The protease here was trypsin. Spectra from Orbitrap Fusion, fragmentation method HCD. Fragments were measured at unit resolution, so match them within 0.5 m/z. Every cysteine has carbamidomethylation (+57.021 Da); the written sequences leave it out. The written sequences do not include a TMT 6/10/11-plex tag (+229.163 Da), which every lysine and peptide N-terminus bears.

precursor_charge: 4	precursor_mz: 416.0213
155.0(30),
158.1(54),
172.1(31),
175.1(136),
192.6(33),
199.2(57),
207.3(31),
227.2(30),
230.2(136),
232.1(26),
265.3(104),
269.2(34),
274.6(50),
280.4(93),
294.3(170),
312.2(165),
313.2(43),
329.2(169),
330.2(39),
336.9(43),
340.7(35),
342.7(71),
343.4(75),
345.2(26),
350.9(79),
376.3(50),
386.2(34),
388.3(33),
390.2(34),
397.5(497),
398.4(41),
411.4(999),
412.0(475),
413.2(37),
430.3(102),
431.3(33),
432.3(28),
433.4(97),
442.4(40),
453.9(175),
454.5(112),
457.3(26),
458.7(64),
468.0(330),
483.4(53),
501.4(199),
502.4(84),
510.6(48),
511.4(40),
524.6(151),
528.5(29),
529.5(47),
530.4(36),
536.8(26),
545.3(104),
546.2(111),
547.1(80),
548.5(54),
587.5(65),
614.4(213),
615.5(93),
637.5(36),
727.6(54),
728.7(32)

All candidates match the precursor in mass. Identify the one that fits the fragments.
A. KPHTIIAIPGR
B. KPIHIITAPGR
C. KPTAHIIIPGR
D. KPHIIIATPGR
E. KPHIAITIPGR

D
Ion matches (b and y): 10 for A, 13 for B, 8 for C, 15 for D and 12 for E.

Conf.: 0.99
Matched peaks: 175.1 (y1) | 232.1 (y2) | 329.2 (y3) | 430.3 (y4) | 501.4 (y5) | 614.4 (y6) | 727.6 (y7) | 587.5 (b1) | 294.3 (b1²⁺) | 468.0 (b4²⁺) | 524.6 (b5²⁺) | 312.2 (y3-NH3) | 411.4 (b3²⁺ or b7³⁺) | 431.3 (y4 iso1) | 502.4 (y5 iso1) | 615.5 (y6 iso1) | 728.7 (y7 iso1)